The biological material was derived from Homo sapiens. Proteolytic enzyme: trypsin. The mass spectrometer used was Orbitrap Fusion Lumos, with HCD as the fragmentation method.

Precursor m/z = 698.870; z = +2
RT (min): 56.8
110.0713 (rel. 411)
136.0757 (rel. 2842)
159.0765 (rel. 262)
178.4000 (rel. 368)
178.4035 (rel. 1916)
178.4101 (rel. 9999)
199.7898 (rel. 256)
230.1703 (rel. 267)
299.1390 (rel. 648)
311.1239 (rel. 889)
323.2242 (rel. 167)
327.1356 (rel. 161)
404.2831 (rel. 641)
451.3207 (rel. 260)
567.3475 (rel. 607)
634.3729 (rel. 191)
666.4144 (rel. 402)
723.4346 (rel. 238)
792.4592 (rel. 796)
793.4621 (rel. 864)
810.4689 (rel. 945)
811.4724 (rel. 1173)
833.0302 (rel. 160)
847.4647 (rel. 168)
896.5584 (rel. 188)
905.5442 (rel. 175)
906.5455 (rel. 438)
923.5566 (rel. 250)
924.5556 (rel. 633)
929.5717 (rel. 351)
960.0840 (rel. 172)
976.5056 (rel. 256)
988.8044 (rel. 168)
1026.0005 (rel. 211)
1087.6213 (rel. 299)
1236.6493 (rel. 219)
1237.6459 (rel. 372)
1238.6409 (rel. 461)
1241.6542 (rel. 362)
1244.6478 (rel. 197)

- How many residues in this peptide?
  9 residues.

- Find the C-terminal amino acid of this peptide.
  That is glutamate (E).

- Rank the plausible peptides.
  (tmtpro)-VYVGSIYYE (confidence 99%)

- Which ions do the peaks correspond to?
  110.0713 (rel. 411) [none]
136.0757 (rel. 2842) [Y immonium]
159.0765 (rel. 262) [none]
178.4000 (rel. 368) [none]
178.4035 (rel. 1916) [none]
178.4101 (rel. 9999) [none]
199.7898 (rel. 256) [none]
230.1703 (rel. 267) [none]
299.1390 (rel. 648) [none]
311.1239 (rel. 889) [y2]
323.2242 (rel. 167) [none]
327.1356 (rel. 161) [none]
404.2831 (rel. 641) [b1]
451.3207 (rel. 260) [none]
567.3475 (rel. 607) [b2]
634.3729 (rel. 191) [none]
666.4144 (rel. 402) [b3]
723.4346 (rel. 238) [b4]
792.4592 (rel. 796) [b5-H2O]
793.4621 (rel. 864) [none]
810.4689 (rel. 945) [b5]
811.4724 (rel. 1173) [none]
833.0302 (rel. 160) [none]
847.4647 (rel. 168) [none]
896.5584 (rel. 188) [none]
905.5442 (rel. 175) [b6-H2O]
906.5455 (rel. 438) [none]
923.5566 (rel. 250) [b6]
924.5556 (rel. 633) [none]
929.5717 (rel. 351) [none]
960.0840 (rel. 172) [none]
976.5056 (rel. 256) [none]
988.8044 (rel. 168) [none]
1026.0005 (rel. 211) [none]
1087.6213 (rel. 299) [none]
1236.6493 (rel. 219) [none]
1237.6459 (rel. 372) [none]
1238.6409 (rel. 461) [none]
1241.6542 (rel. 362) [none]
1244.6478 (rel. 197) [none]

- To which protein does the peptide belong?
  Poly(U)-binding-splicing factor PUF60 (PUF60, Q9UHX1), residues 131 to 139.

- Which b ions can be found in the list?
  b1, b2, b3, b4, b5 and b6.

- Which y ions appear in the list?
  y2.